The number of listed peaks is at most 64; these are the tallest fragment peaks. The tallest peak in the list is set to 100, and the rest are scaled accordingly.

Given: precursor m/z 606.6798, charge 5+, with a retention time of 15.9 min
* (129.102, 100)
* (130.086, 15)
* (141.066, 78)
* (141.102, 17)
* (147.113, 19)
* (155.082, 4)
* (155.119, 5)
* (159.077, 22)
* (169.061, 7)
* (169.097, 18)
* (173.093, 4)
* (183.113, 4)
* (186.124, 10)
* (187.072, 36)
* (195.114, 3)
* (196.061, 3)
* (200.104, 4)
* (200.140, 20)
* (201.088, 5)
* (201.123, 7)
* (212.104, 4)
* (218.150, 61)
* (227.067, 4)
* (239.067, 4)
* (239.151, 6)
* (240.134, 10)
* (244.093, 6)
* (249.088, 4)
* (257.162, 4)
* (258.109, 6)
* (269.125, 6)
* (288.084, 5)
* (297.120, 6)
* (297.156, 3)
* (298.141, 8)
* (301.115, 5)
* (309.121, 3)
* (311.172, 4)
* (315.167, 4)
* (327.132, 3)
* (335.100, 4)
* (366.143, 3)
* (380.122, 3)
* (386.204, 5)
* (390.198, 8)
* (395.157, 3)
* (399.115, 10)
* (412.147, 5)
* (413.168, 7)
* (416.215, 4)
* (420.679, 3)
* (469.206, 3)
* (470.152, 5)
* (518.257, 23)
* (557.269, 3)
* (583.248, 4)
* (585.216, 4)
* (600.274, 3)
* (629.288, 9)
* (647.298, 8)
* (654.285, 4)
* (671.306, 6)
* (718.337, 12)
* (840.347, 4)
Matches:
1) ADAGKEGNNPAEN(+0.98)GDAKTDQAQKAEGAGDAK | 0.60
2) ADAGKEGNNPAENGDAKTDQ(+0.98)AQKAEGAGDAK | 0.10
3) ADAGKEGNNPAENGDAKTDQAQ(+0.98)KAEGAGDAK | 0.05
4) ADAGKEGN(+0.98)NPAENGDAKTDQAQKAEGAGDAK | 0.05
Same sequence; the site is what is uncertain.
Measured neutral mass: 3028.363 Da
Fragment matches under the best match:
y1-H2O+: 129.102
y1-NH3+: 130.086
y1+: 147.113
a2+: 159.077
b2-H2O+: 169.061
b2+: 187.072
y2-H2O+: 200.140
y2-NH3+: 201.123
y2+: 218.150
internal DAG: 244.093
internal AGK: 257.162
b3+: 258.109
internal N(+0.98)GD: 288.084
b4-H2O+: 297.120
internal PAE: 298.141
internal EGN: 301.115
y3-H2O+: 315.167
internal AGKE: 386.204
y4+: 390.198
internal PAEN(+0.98): 413.168
internal DAKT: 416.215
b9-NH3++: 420.679
b10-NH3++: 469.206
y6+: 518.257
internal PAEN(+0.98)GD: 585.216
b7+: 629.288
y7+: 647.298
y8+: 718.337
b9-NH3+: 840.347

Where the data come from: The sample derives from Homo sapiens. Sample conditions: clinical group: histologically normal; time: fetal; material: testis; extract: basic reversed-phase peptide fractionation; method: basic reversed-phase fractionation, LTQ Orbitrap Elite; fraction: 15. Digestion protease: trypsin. Which fragmentation method? HCD.